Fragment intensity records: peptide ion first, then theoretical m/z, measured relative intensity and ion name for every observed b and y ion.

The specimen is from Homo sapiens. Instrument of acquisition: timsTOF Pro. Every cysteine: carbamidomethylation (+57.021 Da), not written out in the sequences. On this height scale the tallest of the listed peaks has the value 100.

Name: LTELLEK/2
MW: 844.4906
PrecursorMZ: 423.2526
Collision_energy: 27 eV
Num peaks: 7
215.139 10 b2
344.182 11 b3
389.239 11 y3
457.266 18 b4
502.324 23 y4
570.350 15 b5
631.366 100 y5

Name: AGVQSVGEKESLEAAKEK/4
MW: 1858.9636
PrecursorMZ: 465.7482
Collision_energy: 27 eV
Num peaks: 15
276.155 54 y2
404.250 46 y3
443.225 59 b5
475.287 42 y4
546.325 83 y5
566.814 100 y10²⁺
593.309 37 b12²⁺
659.846 30 y12²⁺
675.367 31 y6
709.380 48 y13²⁺
752.896 34 y14²⁺
788.451 37 y7
816.926 30 y15²⁺
875.483 56 y8
1004.526 31 y9

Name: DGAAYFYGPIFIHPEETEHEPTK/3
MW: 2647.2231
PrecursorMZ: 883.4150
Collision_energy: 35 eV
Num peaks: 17
244.093 37 b3
315.130 89 b4
345.213 69 y3
474.256 36 y4
478.193 100 b5
625.262 44 b6
740.357 53 y6
788.325 27 b7
845.346 34 b8
902.449 69 y15²⁺
930.960 73 y16²⁺
1012.492 75 y17²⁺
1086.026 58 y18²⁺
1167.557 50 y19²⁺
1196.543 10 y10
1203.076 47 y20²⁺
1238.595 34 y21²⁺

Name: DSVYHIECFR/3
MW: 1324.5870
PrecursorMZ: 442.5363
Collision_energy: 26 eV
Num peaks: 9
431.205 80 y6²⁺
465.198 48 b4
482.218 32 y3
512.737 100 y7²⁺
562.271 70 y8²⁺
611.261 43 y4
724.345 35 y5
861.404 30 y6
1024.467 43 y7

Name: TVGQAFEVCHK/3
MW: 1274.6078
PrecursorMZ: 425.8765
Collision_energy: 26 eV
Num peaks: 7
284.172 100 y2
444.202 69 y3
457.241 73 b5
543.271 72 y4
672.313 86 y5
819.382 48 y6
890.419 11 y7

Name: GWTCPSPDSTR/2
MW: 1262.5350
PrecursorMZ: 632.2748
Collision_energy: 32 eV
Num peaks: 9
244.108 29 b2
345.156 18 b3
363.199 29 y3
478.226 19 y4
575.278 22 y5
662.310 55 y6
759.363 100 y7
919.394 55 y8
1020.441 59 y9

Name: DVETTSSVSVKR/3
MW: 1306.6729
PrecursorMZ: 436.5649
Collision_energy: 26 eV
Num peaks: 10
344.145 66 b3
381.727 78 y7²⁺
402.282 38 y3
482.775 66 y9²⁺
489.314 91 y4
588.383 100 y5
675.415 63 y6
762.447 46 y7
863.495 53 y8
964.542 35 y9

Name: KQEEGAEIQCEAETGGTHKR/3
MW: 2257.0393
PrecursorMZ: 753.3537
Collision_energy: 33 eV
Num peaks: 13
515.246 6 b4
572.267 100 b5
587.264 55 b10²⁺
623.286 48 y11²⁺
643.305 32 b6
655.363 45 y6
687.304 56 b12²⁺
756.411 59 y7
772.347 29 b7
885.431 21 b8
885.454 47 y8
956.491 55 y9
1245.564 34 y11

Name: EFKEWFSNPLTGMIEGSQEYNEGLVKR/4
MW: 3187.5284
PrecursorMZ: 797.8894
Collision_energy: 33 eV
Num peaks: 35
286.698 39 y5²⁺
303.214 35 y2
402.282 26 y3
408.240 28 y7²⁺
489.772 31 y8²⁺
515.366 31 y4
534.256 40 b4
534.743 68 b8²⁺
554.293 37 y9²⁺
572.388 70 y5
583.269 25 b9²⁺
639.811 41 b10²⁺
661.839 40 y11²⁺
690.335 19 b11²⁺
690.349 61 y12²⁺
701.430 32 y6
720.335 46 b5
754.871 58 y13²⁺
784.366 42 b13²⁺
811.413 67 y14²⁺
815.473 50 y7
867.404 33 b6
876.933 41 y15²⁺
905.429 29 b15²⁺
905.444 56 y16²⁺
954.436 35 b7
955.967 100 y17²⁺
978.537 29 y8
1012.510 14 y18²⁺
1061.036 39 y19²⁺
1068.479 66 b8
1107.579 23 y9
1322.670 36 y11
1379.663 28 b11
1379.691 10 y12

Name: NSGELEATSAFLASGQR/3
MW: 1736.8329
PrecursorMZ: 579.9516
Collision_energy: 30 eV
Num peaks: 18
360.199 20 y3
388.146 35 b4
389.714 15 y7²⁺
447.231 57 y4
501.230 24 b5
518.268 100 y5
519.272 12 y10²⁺
630.273 9 b6
631.352 53 y6
701.310 24 b7
740.376 15 y14²⁺
778.421 24 y7
802.358 7 b8
849.458 26 y8
889.390 15 b9
936.490 10 y9
960.427 11 b10
1107.495 7 b11

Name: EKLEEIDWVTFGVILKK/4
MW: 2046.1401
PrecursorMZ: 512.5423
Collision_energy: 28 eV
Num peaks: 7
388.292 100 y3
501.376 8 y4
600.444 19 y5
629.314 76 b5
657.466 43 y6
742.398 58 b6
857.425 59 b7